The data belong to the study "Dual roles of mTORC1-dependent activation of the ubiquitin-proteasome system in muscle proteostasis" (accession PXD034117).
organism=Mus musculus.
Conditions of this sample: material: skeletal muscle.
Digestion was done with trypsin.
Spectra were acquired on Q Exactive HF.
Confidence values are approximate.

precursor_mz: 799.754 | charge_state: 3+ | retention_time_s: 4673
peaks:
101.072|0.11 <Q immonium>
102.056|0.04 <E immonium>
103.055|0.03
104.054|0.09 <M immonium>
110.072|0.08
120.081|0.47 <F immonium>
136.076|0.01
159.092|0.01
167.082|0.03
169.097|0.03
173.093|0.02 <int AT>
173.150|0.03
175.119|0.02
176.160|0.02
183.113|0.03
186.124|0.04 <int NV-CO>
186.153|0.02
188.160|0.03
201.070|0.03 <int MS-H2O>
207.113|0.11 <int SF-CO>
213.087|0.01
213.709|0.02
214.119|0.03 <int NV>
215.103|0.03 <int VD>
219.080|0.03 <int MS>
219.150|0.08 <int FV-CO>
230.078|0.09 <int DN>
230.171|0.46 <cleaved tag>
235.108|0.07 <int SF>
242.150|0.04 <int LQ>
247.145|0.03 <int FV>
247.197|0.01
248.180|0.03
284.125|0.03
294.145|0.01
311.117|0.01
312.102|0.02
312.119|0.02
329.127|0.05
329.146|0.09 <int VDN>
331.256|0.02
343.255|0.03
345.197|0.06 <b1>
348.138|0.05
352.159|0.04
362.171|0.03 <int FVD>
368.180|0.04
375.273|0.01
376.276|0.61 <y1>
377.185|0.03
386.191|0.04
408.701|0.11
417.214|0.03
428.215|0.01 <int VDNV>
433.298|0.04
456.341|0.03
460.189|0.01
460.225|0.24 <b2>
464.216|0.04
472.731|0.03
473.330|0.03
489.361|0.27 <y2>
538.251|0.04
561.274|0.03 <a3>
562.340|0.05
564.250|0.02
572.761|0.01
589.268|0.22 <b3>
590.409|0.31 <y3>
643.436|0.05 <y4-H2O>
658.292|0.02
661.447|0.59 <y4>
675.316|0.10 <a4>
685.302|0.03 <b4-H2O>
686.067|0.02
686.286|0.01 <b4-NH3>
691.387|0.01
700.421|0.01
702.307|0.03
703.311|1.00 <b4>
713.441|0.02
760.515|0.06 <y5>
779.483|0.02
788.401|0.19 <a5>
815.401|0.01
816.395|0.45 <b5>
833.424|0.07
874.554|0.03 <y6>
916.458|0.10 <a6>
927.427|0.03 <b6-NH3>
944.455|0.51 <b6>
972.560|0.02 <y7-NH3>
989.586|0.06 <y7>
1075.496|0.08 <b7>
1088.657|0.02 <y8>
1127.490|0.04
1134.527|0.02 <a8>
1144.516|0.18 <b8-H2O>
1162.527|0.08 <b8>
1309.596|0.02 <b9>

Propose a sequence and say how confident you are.
(tmt)-DDENLQMSFVDNVATLK(tmt)
Reliability: confident

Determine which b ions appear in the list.
b1, b2, b3, b4, b5, b6, b7, b8 and b9.

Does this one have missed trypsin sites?
No.